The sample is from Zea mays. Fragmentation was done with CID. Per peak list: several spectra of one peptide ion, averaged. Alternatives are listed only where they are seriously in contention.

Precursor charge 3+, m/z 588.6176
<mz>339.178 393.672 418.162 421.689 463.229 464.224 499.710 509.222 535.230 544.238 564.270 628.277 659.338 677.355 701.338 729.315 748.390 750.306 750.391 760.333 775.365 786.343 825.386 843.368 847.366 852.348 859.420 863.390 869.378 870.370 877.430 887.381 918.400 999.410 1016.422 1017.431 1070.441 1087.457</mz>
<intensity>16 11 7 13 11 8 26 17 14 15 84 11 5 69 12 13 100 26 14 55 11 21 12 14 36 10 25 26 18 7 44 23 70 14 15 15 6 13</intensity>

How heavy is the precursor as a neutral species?
1762.831 Da, where the mass equals 3 times (m/z − 1.00728).

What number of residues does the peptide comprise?
Residues: 16.

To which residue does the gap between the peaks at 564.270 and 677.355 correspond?
The match is leucine or isoleucine (L/I): gap 113.085, residue mass 113.084.

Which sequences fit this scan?
1. NTFHQTGTEALTC(+57.02)GVK (99%)

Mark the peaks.
339.178: y6^2
393.672: b7^2
418.162: internal TC(+57.02)GV
463.229: y4
499.710: b9-H2O^2
535.230: b10-H2O^2
544.238: b10^2
564.270: y5
628.277: b5
659.338: y6-H2O
677.355: y6
701.338: y13^2
729.315: b6
748.390: y7
786.343: b7
825.386: y15^2
859.420: y8-H2O
869.378: b8-H2O
870.370: b8-NH3
877.430: y8
887.381: b8
999.410: b9-NH3
1016.422: b9
1017.431: b9 M+1
1070.441: b10-NH3
1087.457: b10

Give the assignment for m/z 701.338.
m/z 701.338 = y13^2; the last 13 residues (HQTGTEALTCGVK), charge 2+.

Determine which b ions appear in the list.
b5, b6, b7, b8, b9 and b10.

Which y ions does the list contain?
y4, y5, y6, y7, y8, y13 and y15.